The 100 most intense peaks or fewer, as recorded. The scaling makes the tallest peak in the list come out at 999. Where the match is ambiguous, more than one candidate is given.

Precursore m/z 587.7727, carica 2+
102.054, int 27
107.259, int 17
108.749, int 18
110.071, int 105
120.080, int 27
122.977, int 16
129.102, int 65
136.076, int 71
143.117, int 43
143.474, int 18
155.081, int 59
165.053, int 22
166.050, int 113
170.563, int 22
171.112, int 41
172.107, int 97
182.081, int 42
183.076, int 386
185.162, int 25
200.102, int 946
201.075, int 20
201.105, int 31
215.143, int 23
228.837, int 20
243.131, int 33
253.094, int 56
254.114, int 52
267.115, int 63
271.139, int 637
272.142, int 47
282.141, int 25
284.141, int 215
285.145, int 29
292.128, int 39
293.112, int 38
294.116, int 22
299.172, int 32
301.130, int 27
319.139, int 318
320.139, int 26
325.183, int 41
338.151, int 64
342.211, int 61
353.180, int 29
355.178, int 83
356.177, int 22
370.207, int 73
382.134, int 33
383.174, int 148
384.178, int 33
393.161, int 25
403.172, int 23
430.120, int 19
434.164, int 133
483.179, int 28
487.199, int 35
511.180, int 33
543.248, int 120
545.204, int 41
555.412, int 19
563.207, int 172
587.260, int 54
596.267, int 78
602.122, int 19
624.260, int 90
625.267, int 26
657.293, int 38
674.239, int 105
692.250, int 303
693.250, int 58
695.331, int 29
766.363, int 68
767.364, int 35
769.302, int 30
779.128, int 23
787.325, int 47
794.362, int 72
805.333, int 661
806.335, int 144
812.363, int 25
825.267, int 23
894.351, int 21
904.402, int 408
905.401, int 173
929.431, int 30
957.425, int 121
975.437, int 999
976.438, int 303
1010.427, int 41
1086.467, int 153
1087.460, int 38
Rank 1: AQAVLEEDHY (confidence 0.99)
PTMs: none | Molecular formula: C51H75N13O19 | Calculated monoisotopic mass: 1173.5302 Da | Mass error: +0.5 ppm | Share of listed intensity explained: 77% | Protein: Lon protease homolog, mitochondrial (LONP1, P36776)
Interpreted peaks: {"102.054": "imm E", "110.071": "imm H", "136.076": "imm Y", "143.117": "internal AV-CO", "171.112": "internal AV", "172.107": "a2", "182.081": "y1", "183.076": "b2-NH3", "200.102": "b2", "201.105": "b2 iso1", "243.131": "internal LE", "253.094": "internal DH", "254.114": "b3-NH3", "271.139": "b3", "272.142": "b3 iso1", "299.172": "internal QAV", "301.130": "y2-H2O", "319.139": "y2", "320.139": "y2 iso1", "342.211": "a4", "353.180": "b4-NH3", "370.207": "b4", "382.134": "internal EDH", "403.172": "y6++", "434.164": "y3", "487.199": "internal LEED", "511.180": "internal EEDH", "543.248": "y9-H2O++", "563.207": "y4", "674.239": "y5-H2O", "692.250": "y5", "693.250": "y5 iso1", "787.325": "y6-H2O", "805.333": "y6", "806.335": "y6 iso1", "904.402": "y7", "905.401": "y7 iso1", "957.425": "y8-H2O", "975.437": "y8", "976.438": "y8 iso1", "1086.467": "y9-NH3"}

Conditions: The sample was obtained from Homo sapiens. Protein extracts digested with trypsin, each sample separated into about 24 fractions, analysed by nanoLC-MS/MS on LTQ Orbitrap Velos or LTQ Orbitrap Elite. The spectra were recorded with HCD fragmentation.